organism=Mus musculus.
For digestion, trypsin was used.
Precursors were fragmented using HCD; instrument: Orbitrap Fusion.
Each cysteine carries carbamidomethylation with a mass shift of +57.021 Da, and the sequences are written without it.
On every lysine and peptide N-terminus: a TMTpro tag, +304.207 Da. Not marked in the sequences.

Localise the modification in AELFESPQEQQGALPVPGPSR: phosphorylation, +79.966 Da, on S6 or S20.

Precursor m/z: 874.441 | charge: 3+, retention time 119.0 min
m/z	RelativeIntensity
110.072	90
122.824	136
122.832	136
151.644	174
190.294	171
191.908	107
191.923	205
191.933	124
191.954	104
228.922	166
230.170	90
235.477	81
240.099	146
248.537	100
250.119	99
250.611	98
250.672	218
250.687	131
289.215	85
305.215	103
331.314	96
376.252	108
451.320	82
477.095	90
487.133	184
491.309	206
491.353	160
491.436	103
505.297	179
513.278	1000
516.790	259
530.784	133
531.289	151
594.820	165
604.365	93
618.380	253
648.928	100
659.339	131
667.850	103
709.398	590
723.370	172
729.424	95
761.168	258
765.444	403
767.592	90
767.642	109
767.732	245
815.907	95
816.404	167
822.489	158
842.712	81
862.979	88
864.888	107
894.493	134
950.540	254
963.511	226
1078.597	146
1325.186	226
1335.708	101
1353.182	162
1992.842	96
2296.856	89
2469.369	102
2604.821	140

The modification resides on S6; written in full, AELFES[Phospho]PQEQQGALPVPGPSR. Ion evidence (y5 at 513.278, y7 at 709.398 and y10 at 950.540) fits S6, not S20.

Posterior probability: 0.99
Peak assignments:
ion	m/z
y5	513.278
y7	709.398
y8	822.489
y10	950.540
y11	1078.597
y13	1335.708
b1	376.252
b2	505.297
b3	618.380
b4	765.444
b5	894.493
y11-NH3²⁺	531.289
y12-H2O²⁺	594.820
y13-H2O²⁺	659.339
y14-H2O²⁺	723.370
b6-H3PO4	963.511
whole tag	305.215